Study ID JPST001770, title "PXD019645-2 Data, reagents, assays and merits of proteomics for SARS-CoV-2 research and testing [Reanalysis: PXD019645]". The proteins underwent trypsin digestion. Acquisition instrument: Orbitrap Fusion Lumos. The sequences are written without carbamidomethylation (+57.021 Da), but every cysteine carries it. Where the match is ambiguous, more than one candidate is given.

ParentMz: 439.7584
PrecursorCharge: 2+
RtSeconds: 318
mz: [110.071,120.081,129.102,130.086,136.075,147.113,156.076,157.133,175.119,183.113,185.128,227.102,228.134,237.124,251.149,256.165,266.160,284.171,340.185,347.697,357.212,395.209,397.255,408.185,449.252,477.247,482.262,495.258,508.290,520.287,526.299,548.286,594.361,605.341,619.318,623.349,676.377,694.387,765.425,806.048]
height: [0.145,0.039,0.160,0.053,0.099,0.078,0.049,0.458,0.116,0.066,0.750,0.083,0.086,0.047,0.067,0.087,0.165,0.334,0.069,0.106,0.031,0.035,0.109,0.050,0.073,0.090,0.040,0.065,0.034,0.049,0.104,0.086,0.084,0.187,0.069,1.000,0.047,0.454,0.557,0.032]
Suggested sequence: IAAPELHK
Probability correct: 0.99
Modifications: none | Calculated monoisotopic mass: 877.5022 Da | Precursor error: +0.1 ppm | Share of listed intensity explained: 83% | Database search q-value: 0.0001 | Measured neutral mass: 877.502 Da
Ion assignments:
mz,ion
110.071,H immonium
129.102,y1-H2O
130.086,y1-NH3
147.113,y1
157.133,a2
185.128,b2
227.102,internal-PE
251.149,internal-LH
256.165,b3
266.160,y2-H2O
284.171,y2
340.185,internal-PEL
347.697,y6²⁺
397.255,y3
477.247,internal-PELH
482.262,b5
508.290,y4-H2O
526.299,y4
605.341,y5-H2O
623.349,y5
676.377,y6-H2O
694.387,y6
765.425,y7